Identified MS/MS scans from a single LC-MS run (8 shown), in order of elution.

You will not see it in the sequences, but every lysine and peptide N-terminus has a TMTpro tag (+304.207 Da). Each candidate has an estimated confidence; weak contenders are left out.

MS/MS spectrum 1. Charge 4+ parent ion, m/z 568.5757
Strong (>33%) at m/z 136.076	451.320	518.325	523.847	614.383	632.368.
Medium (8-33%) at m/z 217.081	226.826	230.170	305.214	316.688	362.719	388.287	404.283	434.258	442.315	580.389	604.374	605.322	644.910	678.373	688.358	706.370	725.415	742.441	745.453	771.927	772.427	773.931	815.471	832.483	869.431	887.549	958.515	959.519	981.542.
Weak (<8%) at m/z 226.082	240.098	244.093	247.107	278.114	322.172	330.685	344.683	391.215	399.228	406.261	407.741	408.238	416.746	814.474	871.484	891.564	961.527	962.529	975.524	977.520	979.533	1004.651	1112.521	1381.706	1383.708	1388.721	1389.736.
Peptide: ENGTYNEIYKK - 0.99
Assigned peaks:
451.32  y1
523.85  y3^2
136.08  imm Y
706.37  b4
580.39  y4^2
688.36  b4-H2O
442.32  y2^2
605.32  b3
305.21  cleaved tag
434.26  b1
869.43  b5
644.91  y5^2
678.37  a4
406.26  a1
1112.52  b7
Likely interfering peptide: VNNLSEQYK (3+), giving b2 518.33, y2 614.38, b3 632.37, y3 742.44, b4 745.45, b5 832.48, y4 871.48, y5 958.52, b6 961.53

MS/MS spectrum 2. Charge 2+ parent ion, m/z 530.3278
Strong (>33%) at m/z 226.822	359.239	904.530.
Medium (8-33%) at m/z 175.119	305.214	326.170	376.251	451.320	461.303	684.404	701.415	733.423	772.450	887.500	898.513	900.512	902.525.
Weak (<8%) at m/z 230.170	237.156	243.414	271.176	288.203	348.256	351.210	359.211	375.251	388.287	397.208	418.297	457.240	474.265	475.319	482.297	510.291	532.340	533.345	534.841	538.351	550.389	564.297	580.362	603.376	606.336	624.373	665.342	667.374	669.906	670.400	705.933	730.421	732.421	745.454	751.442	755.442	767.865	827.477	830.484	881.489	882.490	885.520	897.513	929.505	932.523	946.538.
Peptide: APLDALR - 0.95
Assigned peaks:
359.24  y3
376.25  b1
701.42  b4
175.12  y1
684.40  y6
772.45  b5
305.21  cleaved tag
326.17  int. PLD
397.21  int. PLDA
348.26  a1
667.37  y6-NH3
510.29  int. PLDAL
271.18  y2-NH3
288.20  y2
474.27  y4
457.24  y4-NH3

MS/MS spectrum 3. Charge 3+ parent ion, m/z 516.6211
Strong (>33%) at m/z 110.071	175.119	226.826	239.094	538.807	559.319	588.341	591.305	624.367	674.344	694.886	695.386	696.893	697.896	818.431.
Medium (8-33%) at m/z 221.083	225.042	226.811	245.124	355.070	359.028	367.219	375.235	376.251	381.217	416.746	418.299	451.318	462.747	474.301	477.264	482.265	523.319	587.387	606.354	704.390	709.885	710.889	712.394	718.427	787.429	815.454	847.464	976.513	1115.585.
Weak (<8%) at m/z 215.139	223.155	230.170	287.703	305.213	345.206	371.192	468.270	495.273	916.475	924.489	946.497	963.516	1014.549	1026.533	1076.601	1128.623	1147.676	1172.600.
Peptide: AFTHIDAALER - 0.99
Assigned peaks:
624.37  b3
674.34  y6
110.07  imm H
175.12  y1
559.32  y5
787.43  y7
523.32  b2
606.35  b3-H2O
381.22  b4^2
376.25  b1
462.75  y8^2
495.27  b6^2
305.21  cleaved tag
371.19  int. IDAA
924.49  y8
1172.60  y10
Likely interfering peptide: IREEMIVISR (3+), giving y3 375.24, y4 474.30, y5 587.39, y6 718.43, y7 847.46, y8 976.51, b6 1076.60

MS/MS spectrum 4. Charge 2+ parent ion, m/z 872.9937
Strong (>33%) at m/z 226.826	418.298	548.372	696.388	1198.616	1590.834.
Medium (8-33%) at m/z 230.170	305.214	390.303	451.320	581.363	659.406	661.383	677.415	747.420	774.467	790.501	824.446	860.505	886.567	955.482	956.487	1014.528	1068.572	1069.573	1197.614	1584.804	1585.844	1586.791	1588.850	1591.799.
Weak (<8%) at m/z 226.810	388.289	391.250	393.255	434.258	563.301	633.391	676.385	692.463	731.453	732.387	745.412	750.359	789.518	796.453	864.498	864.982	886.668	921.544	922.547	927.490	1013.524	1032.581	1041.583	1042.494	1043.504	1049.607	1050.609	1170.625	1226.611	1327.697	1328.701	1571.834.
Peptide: LYDQMLEPK - 0.99
Assigned peaks:
548.37  y2
418.30  b1
696.39  b3
1197.61  b7
956.49  b5 iso1
451.32  y1
955.48  b5
1069.57  b6 iso1
305.21  cleaved tag
824.45  b4
1068.57  b6
390.30  a1
677.42  y3
581.36  b2
659.41  y3-H2O
790.50  y4
796.45  a4
922.55  y5 iso1
921.54  y5
927.49  a5
1032.58  y6-NH3
1049.61  y6
1328.70  y8 iso1
1327.70  y8

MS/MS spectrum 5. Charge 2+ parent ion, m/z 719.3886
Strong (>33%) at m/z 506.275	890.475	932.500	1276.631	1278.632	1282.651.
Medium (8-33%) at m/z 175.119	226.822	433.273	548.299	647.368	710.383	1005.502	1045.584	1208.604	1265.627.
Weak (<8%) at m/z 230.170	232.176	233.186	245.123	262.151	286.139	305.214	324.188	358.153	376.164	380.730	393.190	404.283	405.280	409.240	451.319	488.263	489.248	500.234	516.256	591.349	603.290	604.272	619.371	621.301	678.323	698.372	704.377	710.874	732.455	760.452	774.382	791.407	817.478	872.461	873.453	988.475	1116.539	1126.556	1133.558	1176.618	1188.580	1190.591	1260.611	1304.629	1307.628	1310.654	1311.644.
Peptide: QDVLGDLMSR - 0.99
Assigned peaks:
506.28  y4
890.48  y8
932.50  b6
548.30  b2
647.37  b3
1005.50  y9
1045.58  b7
175.12  y1
433.27  b1
710.38  precursor-H2O^2
791.41  y7
760.45  b4
245.12  y2-NH3
678.32  y6
376.16  y3-NH3
305.21  cleaved tag
286.14  int. LGD
405.28  a1
621.30  y5
393.19  y3
817.48  b5
1176.62  b8
262.15  y2
710.87  precursor-NH3^2
988.48  y9-NH3
619.37  a3
604.27  y5-NH3
489.25  y4-NH3
872.46  y8-H2O
488.26  y4-H2O
603.29  y5-H2O
774.38  y7-NH3
732.46  a4
873.45  y8-NH3

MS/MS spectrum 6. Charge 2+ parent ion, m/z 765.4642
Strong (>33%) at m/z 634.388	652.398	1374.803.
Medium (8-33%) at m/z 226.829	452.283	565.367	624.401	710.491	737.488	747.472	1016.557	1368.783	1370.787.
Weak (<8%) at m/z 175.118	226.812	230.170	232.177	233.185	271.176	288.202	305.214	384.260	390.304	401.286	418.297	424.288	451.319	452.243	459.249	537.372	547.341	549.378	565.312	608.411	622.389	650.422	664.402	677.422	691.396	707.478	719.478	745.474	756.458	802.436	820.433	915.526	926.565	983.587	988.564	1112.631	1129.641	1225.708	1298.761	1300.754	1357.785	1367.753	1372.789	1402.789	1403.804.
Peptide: LEGSEPVILLR - 0.90
Assigned peaks:
710.49  y6
1016.56  b7
820.43  b5
983.59  y9
1112.63  y10
305.21  cleaved tag
418.30  b1
175.12  y1
1129.64  b8
547.34  b2
390.30  a1
756.46  precursor-H2O^2
691.40  b4
926.57  y8
384.26  y3-NH3
401.29  y3
271.18  y2-NH3
288.20  y2
988.56  a7

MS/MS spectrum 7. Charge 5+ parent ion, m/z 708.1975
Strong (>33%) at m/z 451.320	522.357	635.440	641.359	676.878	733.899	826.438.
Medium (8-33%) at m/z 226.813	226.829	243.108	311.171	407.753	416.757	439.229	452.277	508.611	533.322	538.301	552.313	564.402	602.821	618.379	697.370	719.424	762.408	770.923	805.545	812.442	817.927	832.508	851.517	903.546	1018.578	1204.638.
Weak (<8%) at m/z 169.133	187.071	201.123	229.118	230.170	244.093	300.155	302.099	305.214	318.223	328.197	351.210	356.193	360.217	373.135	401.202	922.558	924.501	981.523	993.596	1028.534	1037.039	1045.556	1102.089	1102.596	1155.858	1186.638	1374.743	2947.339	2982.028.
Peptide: RLVTYQTDANGQPVNQILVEAATDIAK - 0.99
Assigned peaks:
451.32  y1
826.44  b12^2
522.36  y2
635.44  y3
641.36  b8^2
676.88  b9^2
733.90  b10^2
762.41  b11^2
439.23  int. QPVN
533.32  b6^2
817.93  b12-NH3^2
243.11  int. NQ
311.17  int. PVN
552.31  int. PVNQI
851.52  y5
924.50  b14^2
1102.60  b17^2 iso1
187.07  int. DA
356.19  int. NQI
1045.56  b16^2
401.20  int. ATDI
305.21  cleaved tag
993.60  y7
981.52  b15^2
1102.09  b17^2
300.16  int. VEA
1037.04  b16-NH3^2
201.12  int. VT
922.56  y6
318.22  y3^2
229.12  int. VE

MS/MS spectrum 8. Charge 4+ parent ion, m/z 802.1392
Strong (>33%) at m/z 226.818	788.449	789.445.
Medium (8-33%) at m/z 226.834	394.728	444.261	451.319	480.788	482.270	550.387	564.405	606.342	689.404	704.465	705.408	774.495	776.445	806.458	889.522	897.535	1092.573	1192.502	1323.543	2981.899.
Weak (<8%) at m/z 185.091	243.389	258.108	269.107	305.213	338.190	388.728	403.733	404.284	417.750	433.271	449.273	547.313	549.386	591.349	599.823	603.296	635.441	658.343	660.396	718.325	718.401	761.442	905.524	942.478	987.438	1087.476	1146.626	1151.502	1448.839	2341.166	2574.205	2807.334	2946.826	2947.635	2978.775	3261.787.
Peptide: VSDVTVQEAAAIAWHMPFDDDQYHR - 0.90
Assigned peaks:
788.45  b5-H2O
1192.50  y9
606.34  b3
806.46  b5
705.41  b4
1323.54  y10
603.30  y4
905.52  b6
404.28  b1
718.33  y5
305.21  cleaved tag

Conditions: The protease used was trypsin. Instrument for these spectra: Orbitrap Fusion Lumos.